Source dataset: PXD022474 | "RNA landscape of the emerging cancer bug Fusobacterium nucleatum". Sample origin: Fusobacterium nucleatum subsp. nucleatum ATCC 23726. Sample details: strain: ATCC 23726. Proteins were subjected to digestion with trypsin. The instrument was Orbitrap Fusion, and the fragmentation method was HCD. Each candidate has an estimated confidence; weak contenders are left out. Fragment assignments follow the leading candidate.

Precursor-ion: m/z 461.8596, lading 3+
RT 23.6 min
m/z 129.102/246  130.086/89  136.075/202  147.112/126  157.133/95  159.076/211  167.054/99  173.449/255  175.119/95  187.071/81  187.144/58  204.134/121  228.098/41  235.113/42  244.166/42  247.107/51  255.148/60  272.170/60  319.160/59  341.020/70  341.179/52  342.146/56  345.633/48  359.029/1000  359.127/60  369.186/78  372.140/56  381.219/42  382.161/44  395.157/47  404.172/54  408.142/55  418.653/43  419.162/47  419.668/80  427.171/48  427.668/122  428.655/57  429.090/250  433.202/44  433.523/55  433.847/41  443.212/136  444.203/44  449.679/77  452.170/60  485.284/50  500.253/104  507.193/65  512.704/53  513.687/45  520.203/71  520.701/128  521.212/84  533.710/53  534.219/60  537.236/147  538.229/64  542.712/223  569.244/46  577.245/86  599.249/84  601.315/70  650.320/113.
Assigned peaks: y1+ +R 175.119 | y2+ +P 272.170 | y5+ +GGN 500.253 | y6+ +T 601.315 | y9++ +D(ca)VC(cam) 507.193 | y10++ +A 542.712 | y11++ +L 599.249 | b2+ +DA 187.071 | y2-NH3+ 255.148 | y3-NH3+ 369.186 | y10-H2O++ 533.710 | a2+ 159.076
Match: DALADVC(cam)TGGNPR, carrying a calcium ion in place of two protons (+37.947 Da) at an undetermined site
Est. probability: 0.90
Protein's organism: Fusobacterium nucleatum
Neutral mass: 1382.557 Da